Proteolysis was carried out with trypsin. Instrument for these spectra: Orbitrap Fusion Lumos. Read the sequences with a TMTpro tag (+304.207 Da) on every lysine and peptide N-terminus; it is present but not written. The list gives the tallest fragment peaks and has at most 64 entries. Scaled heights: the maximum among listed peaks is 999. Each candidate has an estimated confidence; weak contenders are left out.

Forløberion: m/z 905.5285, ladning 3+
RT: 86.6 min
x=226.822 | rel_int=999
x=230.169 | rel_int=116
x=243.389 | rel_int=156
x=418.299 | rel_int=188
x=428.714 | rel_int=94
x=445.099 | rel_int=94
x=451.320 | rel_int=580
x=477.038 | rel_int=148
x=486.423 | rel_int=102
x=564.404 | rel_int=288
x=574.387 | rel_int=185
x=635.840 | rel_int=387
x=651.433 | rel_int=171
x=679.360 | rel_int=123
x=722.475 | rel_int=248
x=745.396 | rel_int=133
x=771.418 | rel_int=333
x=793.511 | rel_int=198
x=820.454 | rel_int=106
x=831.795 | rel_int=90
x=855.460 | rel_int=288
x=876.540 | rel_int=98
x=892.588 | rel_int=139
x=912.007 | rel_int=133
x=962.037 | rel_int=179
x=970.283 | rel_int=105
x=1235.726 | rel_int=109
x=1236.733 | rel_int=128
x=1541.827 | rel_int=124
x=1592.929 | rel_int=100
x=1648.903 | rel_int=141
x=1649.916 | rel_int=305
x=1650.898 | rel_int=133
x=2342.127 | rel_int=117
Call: SRPYLFSN[Deamidated]SLAPAIVAASIK (uncertain) / SRPYLFSN[Deamidated]SLAPAIVAASLK (uncertain)
Observed mass: 2713.564 Da
Marked peaks for the leading candidate:
- 451.320: y1
- 564.404: y2
- 635.840: b8^2
- 651.433: y3
- 679.360: b9^2
- 722.475: y4
- 771.418: b11^2
- 793.511: y5
- 855.460: b13^2
- 892.588: y6
- 912.007: b14^2
- 1541.827: b11